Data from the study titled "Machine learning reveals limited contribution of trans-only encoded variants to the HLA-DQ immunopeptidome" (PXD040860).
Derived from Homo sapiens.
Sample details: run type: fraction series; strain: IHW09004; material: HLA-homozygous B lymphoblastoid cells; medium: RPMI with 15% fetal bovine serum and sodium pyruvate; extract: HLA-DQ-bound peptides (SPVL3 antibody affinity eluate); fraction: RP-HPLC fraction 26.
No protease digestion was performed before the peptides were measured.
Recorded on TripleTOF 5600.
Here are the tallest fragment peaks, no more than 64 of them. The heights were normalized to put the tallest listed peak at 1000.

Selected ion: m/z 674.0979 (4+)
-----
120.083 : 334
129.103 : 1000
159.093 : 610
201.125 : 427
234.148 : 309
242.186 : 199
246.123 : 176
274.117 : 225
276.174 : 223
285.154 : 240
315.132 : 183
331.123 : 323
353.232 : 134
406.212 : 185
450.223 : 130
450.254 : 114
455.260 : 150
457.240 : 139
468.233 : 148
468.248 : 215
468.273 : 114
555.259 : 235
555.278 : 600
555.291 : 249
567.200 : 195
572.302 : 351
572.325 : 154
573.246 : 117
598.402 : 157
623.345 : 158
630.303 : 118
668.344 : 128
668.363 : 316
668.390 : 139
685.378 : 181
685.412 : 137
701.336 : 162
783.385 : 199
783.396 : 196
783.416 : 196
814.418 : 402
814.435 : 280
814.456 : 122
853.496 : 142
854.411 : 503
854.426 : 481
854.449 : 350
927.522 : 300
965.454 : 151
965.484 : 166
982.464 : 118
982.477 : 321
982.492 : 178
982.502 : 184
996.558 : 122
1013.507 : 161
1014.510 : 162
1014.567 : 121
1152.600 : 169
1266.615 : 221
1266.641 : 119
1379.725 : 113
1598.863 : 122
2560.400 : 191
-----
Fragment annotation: immonium F = 120.083, immonium W = 159.093, internal LS = 201.125, y2+ = 234.148, b2+ = 242.186, internal SW-CO = 246.123, internal SW = 274.117, internal FK = 276.174, internal LNG = 285.154, internal QAD = 315.132, internal SQD = 331.123, y4-H2O+ = 450.223, b8-H2O++ = 455.260, y4+ = 468.248, y5+ = 555.278, b5+ = 572.302, y6+ = 668.363, b6+ = 685.378, y7+ = 783.385, b7+ = 814.435, y8+ = 854.426, b8+ = 927.522, y9-NH3+ = 965.454, y9+ = 982.477, b9-H2O+ = 996.558, b18++ = 1013.507, b9+ = 1014.567, y11+ = 1152.600, y12+ = 1266.641, y13+ = 1379.725, b14+ = 1598.863
Likeliest peptide: LKSQDLELSWNLNGLQADLSSFKS
How sure: firm
PTMs: none
Molecular formula: C119H189N31O40
Calculated mass: 2692.3708 Da
Matched intensity: 53%
Bonds covered: 17 of 23
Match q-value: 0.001
Organism: Homo sapiens
Residues whose order the peaks leave open: L1-K2, S3-D5, W10-N11, S21-F22, K23-S24